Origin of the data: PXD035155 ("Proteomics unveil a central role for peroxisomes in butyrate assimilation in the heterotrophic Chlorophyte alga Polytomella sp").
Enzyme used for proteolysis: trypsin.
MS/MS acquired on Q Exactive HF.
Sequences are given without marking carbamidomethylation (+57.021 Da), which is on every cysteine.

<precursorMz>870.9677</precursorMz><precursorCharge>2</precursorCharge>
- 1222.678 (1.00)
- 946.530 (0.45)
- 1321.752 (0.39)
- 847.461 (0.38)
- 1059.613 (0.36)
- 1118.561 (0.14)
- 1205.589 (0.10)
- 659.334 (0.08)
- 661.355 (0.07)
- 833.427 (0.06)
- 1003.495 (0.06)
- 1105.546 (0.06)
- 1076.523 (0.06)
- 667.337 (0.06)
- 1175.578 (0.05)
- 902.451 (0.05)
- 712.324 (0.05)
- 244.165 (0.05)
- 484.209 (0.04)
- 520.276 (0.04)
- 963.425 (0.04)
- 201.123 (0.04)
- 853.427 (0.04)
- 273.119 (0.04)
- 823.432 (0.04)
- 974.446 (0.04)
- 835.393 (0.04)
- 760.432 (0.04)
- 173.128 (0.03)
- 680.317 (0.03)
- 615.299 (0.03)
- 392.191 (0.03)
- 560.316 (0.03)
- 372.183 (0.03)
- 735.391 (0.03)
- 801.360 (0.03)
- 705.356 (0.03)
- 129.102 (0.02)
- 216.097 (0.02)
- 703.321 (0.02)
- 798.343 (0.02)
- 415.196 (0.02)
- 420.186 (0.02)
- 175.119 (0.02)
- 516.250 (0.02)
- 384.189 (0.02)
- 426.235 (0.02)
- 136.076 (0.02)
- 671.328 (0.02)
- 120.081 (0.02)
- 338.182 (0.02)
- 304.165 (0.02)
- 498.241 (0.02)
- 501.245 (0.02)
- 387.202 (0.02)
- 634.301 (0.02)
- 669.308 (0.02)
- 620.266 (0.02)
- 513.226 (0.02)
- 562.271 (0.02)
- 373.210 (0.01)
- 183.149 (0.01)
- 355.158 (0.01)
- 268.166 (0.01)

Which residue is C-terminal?
R = arginine.

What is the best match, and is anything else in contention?
SQGFVYLVSVTGVTGAR (secure)

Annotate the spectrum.
120.081	immonium F
136.076	immonium Y
173.128	internal-VT-28
175.119	y1
201.123	internal-VT
216.097	b2
273.119	b3
304.165	internal-GFV
387.202	y4-17
392.191	a4
420.186	b4
501.245	b5-18
560.316	y6
661.355	y7
760.432	y8
847.461	y9
946.530	y10
1059.613	y11
1222.678	y12
1321.752	y13